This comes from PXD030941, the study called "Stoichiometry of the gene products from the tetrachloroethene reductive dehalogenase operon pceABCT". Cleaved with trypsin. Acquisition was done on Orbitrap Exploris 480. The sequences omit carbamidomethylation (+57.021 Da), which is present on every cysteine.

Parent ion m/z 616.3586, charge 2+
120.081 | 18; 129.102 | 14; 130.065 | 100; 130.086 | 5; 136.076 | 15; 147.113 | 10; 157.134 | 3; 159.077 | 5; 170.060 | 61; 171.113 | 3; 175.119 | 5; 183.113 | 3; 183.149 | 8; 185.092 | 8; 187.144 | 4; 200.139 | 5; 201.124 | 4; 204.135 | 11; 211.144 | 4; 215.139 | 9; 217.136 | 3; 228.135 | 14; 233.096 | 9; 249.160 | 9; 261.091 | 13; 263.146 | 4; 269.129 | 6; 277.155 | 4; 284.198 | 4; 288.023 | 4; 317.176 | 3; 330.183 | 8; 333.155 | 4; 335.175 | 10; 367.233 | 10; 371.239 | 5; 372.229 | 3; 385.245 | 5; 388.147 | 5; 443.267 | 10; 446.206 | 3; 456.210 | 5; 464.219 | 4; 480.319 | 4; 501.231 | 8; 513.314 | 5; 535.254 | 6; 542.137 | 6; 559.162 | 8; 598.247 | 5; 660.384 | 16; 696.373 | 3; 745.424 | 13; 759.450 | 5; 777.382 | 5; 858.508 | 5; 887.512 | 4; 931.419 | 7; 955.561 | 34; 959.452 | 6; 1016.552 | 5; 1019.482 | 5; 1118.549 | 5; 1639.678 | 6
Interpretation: IYPIADWILK, probability 0.80 or something unlisted, probability 0.20
Identified fragments: [(147.113, "y1 +K"), (745.424, "y6"), (858.508, "y7 +I"), (955.561, "y8 +P"), (277.155, "b2 +IY"), (129.102, "y1-H2O"), (130.086, "y1-NH3"), (249.160, "a2"), (136.076, "imm(Y)")]